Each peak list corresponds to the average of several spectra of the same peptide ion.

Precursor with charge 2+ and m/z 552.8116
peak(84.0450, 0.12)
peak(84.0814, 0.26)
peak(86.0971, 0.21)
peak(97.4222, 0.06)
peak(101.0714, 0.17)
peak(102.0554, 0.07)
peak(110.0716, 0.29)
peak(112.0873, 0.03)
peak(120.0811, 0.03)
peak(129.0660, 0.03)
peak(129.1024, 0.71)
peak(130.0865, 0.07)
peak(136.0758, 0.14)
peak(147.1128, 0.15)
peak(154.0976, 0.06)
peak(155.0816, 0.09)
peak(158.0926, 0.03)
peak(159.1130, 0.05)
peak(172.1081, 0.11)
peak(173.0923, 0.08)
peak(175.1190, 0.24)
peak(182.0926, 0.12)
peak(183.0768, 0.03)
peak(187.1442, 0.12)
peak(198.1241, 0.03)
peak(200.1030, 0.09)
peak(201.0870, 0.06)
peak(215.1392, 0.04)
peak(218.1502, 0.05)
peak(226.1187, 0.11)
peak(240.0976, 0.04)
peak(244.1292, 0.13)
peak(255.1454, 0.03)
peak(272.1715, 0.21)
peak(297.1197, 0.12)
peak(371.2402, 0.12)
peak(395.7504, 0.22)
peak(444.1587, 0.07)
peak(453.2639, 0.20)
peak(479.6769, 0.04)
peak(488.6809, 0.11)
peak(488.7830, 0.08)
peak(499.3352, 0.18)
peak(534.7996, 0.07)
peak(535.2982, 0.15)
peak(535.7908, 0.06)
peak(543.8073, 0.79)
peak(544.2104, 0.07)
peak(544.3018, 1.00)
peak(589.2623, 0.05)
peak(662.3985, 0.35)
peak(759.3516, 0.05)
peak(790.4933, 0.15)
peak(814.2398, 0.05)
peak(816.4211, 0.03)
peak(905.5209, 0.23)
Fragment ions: imm. Q-17 = 84.0450, imm. K-17 = 84.0814, a1 = 101.0714, imm. R-17 = 112.0873, imm. Y = 136.0758, y1-17 = 158.0926, a2 = 172.1081, y1 = 175.1190, b2-18 = 182.0926, b2-17 = 183.0768, b2 = 200.1030, int(N(deam)K) = 244.1292, y2-17 = 255.1454, y2 = 272.1715, b3-18 = 297.1197, y3 = 371.2402, y6^2 = 395.7504, y7^2 = 453.2639, y8^2 = 488.7830, y4 = 499.3352, parent-18^2 = 543.8073, parent-17^2 = 544.3018, b5-17 = 589.2623, y5 = 662.3985, y6 = 790.4933, b7-17 = 816.4211, y7 = 905.5209
Possible identities: {"QAN(deam)KYKVPR": "high, 99%"}
Modifications: deamidation on N3
Theoretical neutral mass: 1103.6087 Da
Intensity explained: 63%
Bonds covered: 8 of 8
Species: Escherichia coli
Order not fixed by the main ion series: none

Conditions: organism=Escherichia coli. Fragmentation type: HCD.